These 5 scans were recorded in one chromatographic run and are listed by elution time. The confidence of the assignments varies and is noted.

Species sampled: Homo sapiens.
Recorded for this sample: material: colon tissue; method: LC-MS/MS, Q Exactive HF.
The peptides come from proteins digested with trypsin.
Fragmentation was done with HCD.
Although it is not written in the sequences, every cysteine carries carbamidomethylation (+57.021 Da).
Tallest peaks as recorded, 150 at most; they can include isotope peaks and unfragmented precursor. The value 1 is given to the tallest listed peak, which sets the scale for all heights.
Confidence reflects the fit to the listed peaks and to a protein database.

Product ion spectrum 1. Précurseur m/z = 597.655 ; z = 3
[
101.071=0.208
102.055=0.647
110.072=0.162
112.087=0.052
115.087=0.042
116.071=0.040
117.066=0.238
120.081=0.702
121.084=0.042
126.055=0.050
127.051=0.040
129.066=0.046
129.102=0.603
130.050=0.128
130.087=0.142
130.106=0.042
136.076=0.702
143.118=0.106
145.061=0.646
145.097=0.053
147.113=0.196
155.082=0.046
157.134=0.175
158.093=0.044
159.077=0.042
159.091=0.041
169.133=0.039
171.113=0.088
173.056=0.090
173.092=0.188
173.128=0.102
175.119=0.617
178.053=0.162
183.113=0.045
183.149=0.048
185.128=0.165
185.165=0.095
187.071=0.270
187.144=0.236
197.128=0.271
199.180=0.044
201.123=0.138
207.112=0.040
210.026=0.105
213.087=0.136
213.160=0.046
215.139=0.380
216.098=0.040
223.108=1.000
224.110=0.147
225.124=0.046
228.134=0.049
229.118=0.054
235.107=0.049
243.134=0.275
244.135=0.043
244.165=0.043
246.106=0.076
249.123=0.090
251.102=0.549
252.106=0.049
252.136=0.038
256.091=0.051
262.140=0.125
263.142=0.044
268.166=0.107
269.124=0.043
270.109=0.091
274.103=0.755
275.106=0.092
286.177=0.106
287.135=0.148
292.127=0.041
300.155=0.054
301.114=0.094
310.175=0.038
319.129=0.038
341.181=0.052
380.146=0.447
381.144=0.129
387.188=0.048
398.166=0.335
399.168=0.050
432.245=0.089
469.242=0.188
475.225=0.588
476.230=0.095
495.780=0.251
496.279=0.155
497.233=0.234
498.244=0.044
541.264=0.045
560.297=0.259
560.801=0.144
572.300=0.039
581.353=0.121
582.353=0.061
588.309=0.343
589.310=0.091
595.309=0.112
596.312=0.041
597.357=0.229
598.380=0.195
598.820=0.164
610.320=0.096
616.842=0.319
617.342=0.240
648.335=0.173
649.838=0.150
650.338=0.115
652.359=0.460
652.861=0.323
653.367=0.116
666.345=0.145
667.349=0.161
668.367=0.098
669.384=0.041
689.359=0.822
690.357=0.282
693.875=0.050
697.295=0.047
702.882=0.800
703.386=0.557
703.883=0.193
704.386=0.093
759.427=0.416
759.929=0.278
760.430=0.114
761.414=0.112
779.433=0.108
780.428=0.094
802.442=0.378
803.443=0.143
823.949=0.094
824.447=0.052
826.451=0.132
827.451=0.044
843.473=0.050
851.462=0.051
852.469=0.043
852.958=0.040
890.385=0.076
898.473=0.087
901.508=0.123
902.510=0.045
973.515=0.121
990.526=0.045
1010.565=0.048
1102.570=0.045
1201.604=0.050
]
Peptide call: SGELTALEFSASPGLRR
Estimated probability: 90%
Elemental formula: C77H127N23O26
Monoisotopic mass: 1789.9323 Da
Intensity explained: 39%
Cleavages seen: 9 of 16
Taxon: Homo sapiens
Neutral mass: 1789.943 Da
Fragment matches:
- 702.88: y13^2
- 274.10: b3
- 120.08: imm F
- 102.06: imm E
- 145.06: b2
- 175.12: y1
- 703.39: y13^2 isotope
- 652.36: y12^2
- 759.43: y14^2
- 652.86: y12^2 isotope
- 616.84: y11^2
- 759.93: y14^2 isotope
- 560.30: y10^2
- 495.78: y9^2
- 617.34: y11^2 isotope
- 117.07: a2
- 703.88: y13^2 2nd isotope
- 496.28: y9^2 isotope
- 560.80: y10^2 isotope
- 826.45: y8-17
- 581.35: y5-17
- 973.52: y9-17
- 653.37: y12^2 2nd isotope
- 760.43: y14^2 2nd isotope
- 268.17: PGL internal
- 286.18: LTA internal
- 823.95: y15^2
- 704.39: y13^2 3rd isotope
- 275.11: b3 isotope
- 246.11: a3
- 582.35: y5-17 isotope
- 300.16: GEL internal
- 112.09: imm R-17
- 824.45: y15^2 isotope
- 256.09: b3-18
- 693.88: y13-18^2
- 843.47: y8
- 387.19: b4
- 1102.57: y10-17
- 541.26: b6-18
- 158.09: y1-17
- 827.45: y8-17 isotope
- 121.08: imm F isotope
- 127.05: b2-18

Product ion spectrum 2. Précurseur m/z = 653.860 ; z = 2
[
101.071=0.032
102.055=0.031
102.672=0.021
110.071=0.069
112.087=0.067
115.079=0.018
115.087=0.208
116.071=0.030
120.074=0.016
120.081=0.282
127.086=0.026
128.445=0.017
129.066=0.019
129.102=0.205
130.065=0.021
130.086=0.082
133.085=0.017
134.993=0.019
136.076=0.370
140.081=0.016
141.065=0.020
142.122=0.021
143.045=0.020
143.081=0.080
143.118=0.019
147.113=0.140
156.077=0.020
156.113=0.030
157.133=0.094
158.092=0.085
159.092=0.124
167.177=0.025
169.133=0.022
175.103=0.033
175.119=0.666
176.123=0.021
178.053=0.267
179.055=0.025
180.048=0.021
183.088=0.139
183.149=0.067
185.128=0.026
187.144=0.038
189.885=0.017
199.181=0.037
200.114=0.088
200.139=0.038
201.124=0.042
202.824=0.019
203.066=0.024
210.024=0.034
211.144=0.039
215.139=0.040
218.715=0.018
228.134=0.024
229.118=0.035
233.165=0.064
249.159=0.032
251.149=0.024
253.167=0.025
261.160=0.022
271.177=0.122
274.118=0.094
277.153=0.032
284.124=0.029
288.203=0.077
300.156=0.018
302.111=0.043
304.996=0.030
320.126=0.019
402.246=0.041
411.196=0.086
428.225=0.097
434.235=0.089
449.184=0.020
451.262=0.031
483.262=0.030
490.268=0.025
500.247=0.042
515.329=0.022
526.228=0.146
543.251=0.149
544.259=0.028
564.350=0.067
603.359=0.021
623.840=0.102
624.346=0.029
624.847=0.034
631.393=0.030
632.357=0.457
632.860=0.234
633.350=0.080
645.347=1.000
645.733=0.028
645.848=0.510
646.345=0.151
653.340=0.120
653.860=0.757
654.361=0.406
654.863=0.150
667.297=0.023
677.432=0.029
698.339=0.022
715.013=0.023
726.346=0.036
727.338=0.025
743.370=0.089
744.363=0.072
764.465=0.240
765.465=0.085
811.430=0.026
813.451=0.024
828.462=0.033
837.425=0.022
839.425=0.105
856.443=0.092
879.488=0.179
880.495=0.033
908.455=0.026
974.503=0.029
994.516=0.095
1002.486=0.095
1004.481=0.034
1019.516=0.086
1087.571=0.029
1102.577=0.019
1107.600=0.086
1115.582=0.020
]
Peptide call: (+43.01)-RLDDSLLYLR
Estimated probability: 99%
Elemental formula: C57H95N17O18
Monoisotopic mass: 1305.7041 Da
Intensity explained: 59%
Cleavages seen: 9 of 9
Taxon: Homo sapiens
Neutral mass: 1305.705 Da
Fragment matches:
- 645.35: prec-17^2
- 653.86: prec^2
- 175.12: y1
- 645.85: prec-17^2 isotope
- 654.36: prec^2 isotope
- 136.08: imm Y
- 764.47: y6
- 879.49: y7
- 646.35: prec-17^2 2nd isotope
- 654.86: prec^2 2nd isotope
- 543.25: b4
- 526.23: b4-17
- 271.18: y2-17
- 839.43: b7-17
- 428.23: b3
- 1002.49: b8-17
- 994.52: y8
- 856.44: b7
- 434.24: y3-17
- 743.37: b6
- 200.11: b1
- 1107.60: y9
- 1019.52: b8
- 411.20: b3-17
- 765.47: y6 isotope
- 158.09: y1-17
- 288.20: y2
- 112.09: imm R-17
- 564.35: y4
- 201.12: SL internal
- 726.35: b6-17
- 229.12: LD internal
- 828.46: a7
- 880.50: y7 isotope
- 249.16: LY-28 internal
- 277.15: LY internal
- 451.26: y3
- 677.43: y5
- 544.26: b4 isotope
- 203.07: DS internal
- 176.12: y1 isotope
- 1115.58: b9-17

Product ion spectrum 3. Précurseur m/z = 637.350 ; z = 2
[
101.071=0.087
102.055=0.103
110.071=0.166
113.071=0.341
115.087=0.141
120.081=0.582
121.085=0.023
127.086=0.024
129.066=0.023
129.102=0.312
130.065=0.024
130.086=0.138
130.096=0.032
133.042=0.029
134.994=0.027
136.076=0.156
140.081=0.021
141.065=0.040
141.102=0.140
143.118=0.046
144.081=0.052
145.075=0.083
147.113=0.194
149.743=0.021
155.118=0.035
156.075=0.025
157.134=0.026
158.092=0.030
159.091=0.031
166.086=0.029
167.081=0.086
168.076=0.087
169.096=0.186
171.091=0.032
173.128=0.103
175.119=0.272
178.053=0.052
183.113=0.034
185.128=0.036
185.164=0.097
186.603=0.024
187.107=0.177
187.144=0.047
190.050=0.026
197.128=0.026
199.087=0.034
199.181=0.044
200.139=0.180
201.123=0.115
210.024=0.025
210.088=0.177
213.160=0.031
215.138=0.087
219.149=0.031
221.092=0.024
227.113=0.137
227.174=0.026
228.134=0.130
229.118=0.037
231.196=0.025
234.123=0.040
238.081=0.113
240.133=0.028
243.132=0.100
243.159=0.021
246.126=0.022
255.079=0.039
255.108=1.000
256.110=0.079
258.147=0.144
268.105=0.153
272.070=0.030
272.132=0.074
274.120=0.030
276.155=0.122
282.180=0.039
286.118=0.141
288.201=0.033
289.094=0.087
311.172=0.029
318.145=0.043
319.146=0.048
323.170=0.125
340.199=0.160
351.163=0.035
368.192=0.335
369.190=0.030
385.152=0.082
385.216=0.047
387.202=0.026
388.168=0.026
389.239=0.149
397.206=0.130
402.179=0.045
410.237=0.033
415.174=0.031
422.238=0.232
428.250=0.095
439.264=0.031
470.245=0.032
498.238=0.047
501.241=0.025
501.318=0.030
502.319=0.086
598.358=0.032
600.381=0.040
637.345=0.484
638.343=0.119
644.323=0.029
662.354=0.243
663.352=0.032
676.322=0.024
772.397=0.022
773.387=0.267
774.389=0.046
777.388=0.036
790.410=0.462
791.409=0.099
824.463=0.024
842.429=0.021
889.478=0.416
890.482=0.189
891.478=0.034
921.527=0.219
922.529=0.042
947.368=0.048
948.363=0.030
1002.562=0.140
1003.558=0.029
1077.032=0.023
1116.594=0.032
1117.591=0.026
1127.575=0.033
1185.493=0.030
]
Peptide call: R(+0.98)NLVQCLLEK
Estimated probability: 99%
Elemental formula: C54H96N16O17S
Monoisotopic mass: 1272.6860 Da
Intensity explained: 44%
Cleavages seen: 9 of 9
Taxon: Homo sapiens
Neutral mass: 1272.685 Da
Fragment matches:
- 255.11: b2-17
- 637.35: prec^2
- 790.41: y6
- 889.48: y7
- 368.19: b3-17
- 129.10: y1-18
- 773.39: y6-17
- 662.35: y5
- 147.11: y1
- 890.48: y7 isotope
- 389.24: y3
- 258.15: y2-18
- 1002.56: y8
- 130.09: y1-17
- 323.17: y5-17^2
- 276.16: y2
- 102.06: imm E
- 791.41: y6 isotope
- 101.07: imm Q
- 502.32: y4
- 256.11: b2-17 isotope
- 272.13: b2
- 385.22: b3
- 774.39: y6-17 isotope
- 402.18: QCL internal
- 891.48: y7 2nd isotope
- 1127.58: b9
- 130.10: a1
- 663.35: y5 isotope
- 1116.59: y9
- 133.04: imm C(cam)
- 1003.56: y8 isotope
- 387.20: y6-17^2
- 1117.59: y9 isotope
- 772.40: y6-18

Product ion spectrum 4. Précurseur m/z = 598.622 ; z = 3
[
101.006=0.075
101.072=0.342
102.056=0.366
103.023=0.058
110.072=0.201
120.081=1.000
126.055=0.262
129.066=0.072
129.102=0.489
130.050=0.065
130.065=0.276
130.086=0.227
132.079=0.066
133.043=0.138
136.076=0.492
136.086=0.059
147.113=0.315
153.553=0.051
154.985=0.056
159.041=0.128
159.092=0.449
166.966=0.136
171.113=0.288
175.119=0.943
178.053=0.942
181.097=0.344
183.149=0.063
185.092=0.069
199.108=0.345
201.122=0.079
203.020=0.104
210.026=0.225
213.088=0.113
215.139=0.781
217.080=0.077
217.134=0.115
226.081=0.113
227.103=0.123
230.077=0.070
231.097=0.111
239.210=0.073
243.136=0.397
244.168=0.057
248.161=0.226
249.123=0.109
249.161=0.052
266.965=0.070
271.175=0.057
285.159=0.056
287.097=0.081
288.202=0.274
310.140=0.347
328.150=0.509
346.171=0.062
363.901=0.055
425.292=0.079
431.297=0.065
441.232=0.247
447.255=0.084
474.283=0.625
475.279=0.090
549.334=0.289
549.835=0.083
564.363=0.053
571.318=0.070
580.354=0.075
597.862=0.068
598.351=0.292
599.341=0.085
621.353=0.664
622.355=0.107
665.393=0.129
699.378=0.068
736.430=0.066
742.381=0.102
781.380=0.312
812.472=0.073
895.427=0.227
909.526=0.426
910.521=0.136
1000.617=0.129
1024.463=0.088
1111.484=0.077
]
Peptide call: IEPTELSENCFWLR
Estimated probability: 99%
Elemental formula: C80H120N20O25S
Monoisotopic mass: 1792.8454 Da
Intensity explained: 44%
Cleavages seen: 10 of 13
Taxon: Homo sapiens
Neutral mass: 1792.844 Da
Fragment matches:
- 120.08: imm F
- 175.12: y1
- 215.14: a2
- 621.35: y4
- 474.28: y3
- 328.15: EPT internal
- 159.09: imm W
- 243.14: b2
- 102.06: imm E
- 310.14: EPT-18 internal
- 781.38: y5
- 288.20: y2
- 441.23: b4
- 895.43: y6
- 133.04: imm C(cam)
- 622.36: y4 isotope
- 1024.46: y7
- 1111.48: y8
- 271.18: y2-17

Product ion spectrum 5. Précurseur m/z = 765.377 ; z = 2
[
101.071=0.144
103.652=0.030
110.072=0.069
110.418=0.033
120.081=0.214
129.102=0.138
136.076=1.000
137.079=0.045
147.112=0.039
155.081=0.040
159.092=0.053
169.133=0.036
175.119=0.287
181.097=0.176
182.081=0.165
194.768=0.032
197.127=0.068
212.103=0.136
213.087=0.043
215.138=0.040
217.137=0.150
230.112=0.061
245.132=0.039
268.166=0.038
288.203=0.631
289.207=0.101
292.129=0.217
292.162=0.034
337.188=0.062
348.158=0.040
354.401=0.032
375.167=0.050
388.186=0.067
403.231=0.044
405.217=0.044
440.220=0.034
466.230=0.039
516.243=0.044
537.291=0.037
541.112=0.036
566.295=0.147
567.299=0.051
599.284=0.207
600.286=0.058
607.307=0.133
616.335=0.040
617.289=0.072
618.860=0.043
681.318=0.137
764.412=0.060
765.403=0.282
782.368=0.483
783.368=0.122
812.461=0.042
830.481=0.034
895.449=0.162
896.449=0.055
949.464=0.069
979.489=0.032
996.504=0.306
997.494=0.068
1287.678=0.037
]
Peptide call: QLYQ(+0.98)TLTDYDIR
Estimated probability: 65%
Alternatives: Q(+0.98)LYQTLTDYDIR (30%)
Neutral mass: 1528.739 Da
Fragment matches (best match):
- 136.08: imm Y
- 288.20: y2
- 782.37: y6
- 996.50: y8
- 175.12: y1
- 895.45: y7
- 566.30: y4
- 101.07: a1
- 681.32: y5
- 783.37: y6 isotope
- 289.21: y2 isotope
- 617.29: b5-18
- 197.13: TL-18 internal
- 388.19: b3-17
- 896.45: y7 isotope
- 567.30: y4 isotope
- 137.08: imm Y isotope
- 403.23: y3
- 405.22: b3
- 516.24: b4-18
- 215.14: TL internal
- 979.49: y8-17